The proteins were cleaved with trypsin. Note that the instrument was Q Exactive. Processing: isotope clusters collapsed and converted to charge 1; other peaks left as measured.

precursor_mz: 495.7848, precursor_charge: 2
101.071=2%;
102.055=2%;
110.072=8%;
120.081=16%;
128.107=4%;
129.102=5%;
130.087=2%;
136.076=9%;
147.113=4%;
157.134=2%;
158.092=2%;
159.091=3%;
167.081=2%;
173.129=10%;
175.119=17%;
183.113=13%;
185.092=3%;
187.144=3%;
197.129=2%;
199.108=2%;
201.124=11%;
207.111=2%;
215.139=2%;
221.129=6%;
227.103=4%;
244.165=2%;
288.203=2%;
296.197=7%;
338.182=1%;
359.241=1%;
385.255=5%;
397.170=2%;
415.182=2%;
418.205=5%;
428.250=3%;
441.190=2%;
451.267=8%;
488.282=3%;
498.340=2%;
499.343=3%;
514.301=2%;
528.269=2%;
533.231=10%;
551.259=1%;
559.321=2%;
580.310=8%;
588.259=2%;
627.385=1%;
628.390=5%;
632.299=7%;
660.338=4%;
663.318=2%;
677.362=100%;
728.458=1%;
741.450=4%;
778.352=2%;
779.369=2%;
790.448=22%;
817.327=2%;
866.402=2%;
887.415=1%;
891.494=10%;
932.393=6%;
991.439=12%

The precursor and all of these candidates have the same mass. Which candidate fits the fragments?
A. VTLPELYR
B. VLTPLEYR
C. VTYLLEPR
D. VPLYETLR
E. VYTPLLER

A, VTLPELYR.

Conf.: 0.99
Peak annotations: 677.36 [y5] | 790.45 [y6] | 175.12 [y1] | 183.11 [b2-H2O] | 201.12 [b2] | 173.13 [a2] | 891.49 [y7] | 136.08 [imm. Y] | 451.27 [y3] | 580.31 [y4] | 296.20 [b3-H2O] | 660.34 [y5-NH3] | 227.10 [PE internal] | 187.14 [TL-CO internal] | 158.09 [y1-NH3] | 199.11 [PE-CO internal] | 102.06 [imm. E] | 215.14 [TL internal] | 197.13 [TL-H2O internal] | 338.18 [y2]